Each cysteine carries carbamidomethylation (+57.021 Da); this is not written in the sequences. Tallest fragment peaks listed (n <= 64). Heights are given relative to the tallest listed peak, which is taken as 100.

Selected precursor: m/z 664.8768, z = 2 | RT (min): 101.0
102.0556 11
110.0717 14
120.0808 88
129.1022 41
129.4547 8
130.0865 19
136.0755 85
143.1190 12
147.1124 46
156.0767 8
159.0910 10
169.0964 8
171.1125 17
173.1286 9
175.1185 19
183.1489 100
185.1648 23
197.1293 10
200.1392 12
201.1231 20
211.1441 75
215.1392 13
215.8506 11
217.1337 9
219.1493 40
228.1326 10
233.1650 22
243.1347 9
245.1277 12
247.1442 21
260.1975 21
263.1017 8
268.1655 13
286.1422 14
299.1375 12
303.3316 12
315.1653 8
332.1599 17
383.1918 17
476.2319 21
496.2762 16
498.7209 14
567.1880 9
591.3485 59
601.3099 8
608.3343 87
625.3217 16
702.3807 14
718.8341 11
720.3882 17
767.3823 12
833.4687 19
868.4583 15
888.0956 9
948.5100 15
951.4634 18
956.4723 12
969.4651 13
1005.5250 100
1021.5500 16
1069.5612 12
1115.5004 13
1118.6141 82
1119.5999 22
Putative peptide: LPLGDIEPAYLK
P(correct): 0.99
Other contenders: n/a
Chemical formula: C63H101N13O18
Theoretical neutral mass: 1327.7388 Da
Error: +0.2 ppm
Residues the ladder does not order: P8-Y10
Annotation:
102.0556 11 E immonium
110.0717 14 unknown
120.0808 88 unknown
129.1022 41 y1-18
129.4547 8 unknown
130.0865 19 y1-17
136.0755 85 Y immonium
143.1190 12 int LG-28
147.1124 46 y1
156.0767 8 unknown
159.0910 10 unknown
169.0964 8 int PA
171.1125 17 int LG
173.1286 9 unknown
175.1185 19 unknown
183.1489 100 a2
185.1648 23 unknown
197.1293 10 unknown
200.1392 12 unknown
201.1231 20 unknown
211.1441 75 b2
215.1392 13 int IE-28
215.8506 11 unknown
217.1337 9 unknown
219.1493 40 unknown
228.1326 10 unknown
233.1650 22 unknown
243.1347 9 int IE
245.1277 12 unknown
247.1442 21 unknown
260.1975 21 y2
263.1017 8 unknown
268.1655 13 int PLG
286.1422 14 int LGD
299.1375 12 unknown
303.3316 12 unknown
315.1653 8 unknown
332.1599 17 int PAY
383.1918 17 int PLGD
476.2319 21 unknown
496.2762 16 b5
498.7209 14 unknown
567.1880 9 unknown
591.3485 59 y5
601.3099 8 unknown
608.3343 87 y11^2+
625.3217 16 int PLGDIE
702.3807 14 y6-18
718.8341 11 unknown
720.3882 17 y6
767.3823 12 unknown
833.4687 19 y7
868.4583 15 unknown
888.0956 9 unknown
948.5100 15 y8
951.4634 18 unknown
956.4723 12 unknown
969.4651 13 unknown
1005.5250 100 y9
1021.5500 16 unknown
1069.5612 12 b10
1115.5004 13 unknown
1118.6141 82 y10
1119.5999 22 unknown

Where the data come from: The proteins were cleaved with trypsin. Fragmentation = HCD.